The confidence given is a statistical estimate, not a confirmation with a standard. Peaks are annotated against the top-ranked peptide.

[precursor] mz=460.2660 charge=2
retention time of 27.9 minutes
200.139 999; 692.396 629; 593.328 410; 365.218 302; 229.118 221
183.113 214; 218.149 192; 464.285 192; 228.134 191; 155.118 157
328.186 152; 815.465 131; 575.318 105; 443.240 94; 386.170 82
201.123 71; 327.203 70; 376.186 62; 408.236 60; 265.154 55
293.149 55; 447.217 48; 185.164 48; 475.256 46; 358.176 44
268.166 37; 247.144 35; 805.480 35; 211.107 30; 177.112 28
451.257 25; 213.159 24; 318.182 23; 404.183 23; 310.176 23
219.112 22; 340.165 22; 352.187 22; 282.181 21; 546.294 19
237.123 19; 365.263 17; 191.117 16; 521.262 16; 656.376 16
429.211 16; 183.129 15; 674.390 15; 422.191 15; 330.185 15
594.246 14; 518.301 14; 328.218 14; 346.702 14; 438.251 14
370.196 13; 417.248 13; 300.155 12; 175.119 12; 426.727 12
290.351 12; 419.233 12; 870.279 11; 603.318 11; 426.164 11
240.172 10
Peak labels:
218.149	y2
365.218	y3
464.285	y4
593.328	y5
692.396	y6
346.702	y6++
805.480	y7
228.134	b2
327.203	b3
201.123	y2-NH3
575.318	y5-H2O
674.390	y6-H2O
211.107	b2-NH3
310.176	b3-NH3
200.139	a2
451.257	prec-H2O++
185.164	int(LV-CO)
191.117	int(FA-CO)
213.159	int(LV)
219.112	int(FA)
229.118	int(VE)
247.144	int(VF)
318.182	int(VFA)
328.186	int(VEV)
358.176	int(EVF-H2O)
376.186	int(EVF)
475.256	int(VEVF)
Ranking:
1. NLVEVFAK | 99%
Modified residues: none | Calculated mass: 918.5175 Da | Intensity explained: 74% | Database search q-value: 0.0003 | Observed mass: 918.517 Da | Order not fixed by the main ion series: A7-K8

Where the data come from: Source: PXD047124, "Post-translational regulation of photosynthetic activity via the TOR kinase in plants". Sample species: Nicotiana benthamiana. Experimental condition: material: leaf; treatment: biotin labelling; time: 2 h; extract: streptavidin enrichment of biotinylated proteins. Enzymatic digestion was performed using trypsin. Instrument and fragmentation method: Q Exactive, HCD.